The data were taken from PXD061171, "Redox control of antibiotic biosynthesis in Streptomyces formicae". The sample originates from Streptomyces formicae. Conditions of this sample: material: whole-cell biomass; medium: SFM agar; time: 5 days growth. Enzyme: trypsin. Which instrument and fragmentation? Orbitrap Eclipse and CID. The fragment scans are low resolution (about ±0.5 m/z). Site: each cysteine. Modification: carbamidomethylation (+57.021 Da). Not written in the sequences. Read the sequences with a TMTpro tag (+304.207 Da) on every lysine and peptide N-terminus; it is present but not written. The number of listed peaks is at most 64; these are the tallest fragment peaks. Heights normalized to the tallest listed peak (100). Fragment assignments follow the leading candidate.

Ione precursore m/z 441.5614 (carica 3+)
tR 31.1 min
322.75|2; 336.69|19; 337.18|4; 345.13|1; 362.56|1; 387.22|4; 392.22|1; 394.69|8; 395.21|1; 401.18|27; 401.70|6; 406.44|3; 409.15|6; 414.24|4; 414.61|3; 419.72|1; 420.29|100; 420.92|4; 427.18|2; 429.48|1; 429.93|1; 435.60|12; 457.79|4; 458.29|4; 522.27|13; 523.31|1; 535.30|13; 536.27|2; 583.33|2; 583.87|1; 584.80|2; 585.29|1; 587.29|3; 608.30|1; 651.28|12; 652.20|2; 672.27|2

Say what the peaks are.
mz,ion
409.15,y3
522.27,y4
651.28,y5
394.69,y6++
535.30,b2
336.69,b3++
401.18,b4++
457.79,b5++
435.60,p-H2O+++
523.31,y4 13C
536.27,b2 13C
652.20,y5 13C

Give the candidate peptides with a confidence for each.
TEHELSM[Oxidation]R 99%

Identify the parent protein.
NTP pyrophosphohydrolase MazG putative catalytic core domain-containing protein (KY5_2578, A0A291Q7U5), residues 23 to 30.

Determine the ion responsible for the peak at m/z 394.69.
At m/z 394.69 the ion is y6++, which denotes the last 6 residues (HELSMR), charge 2+.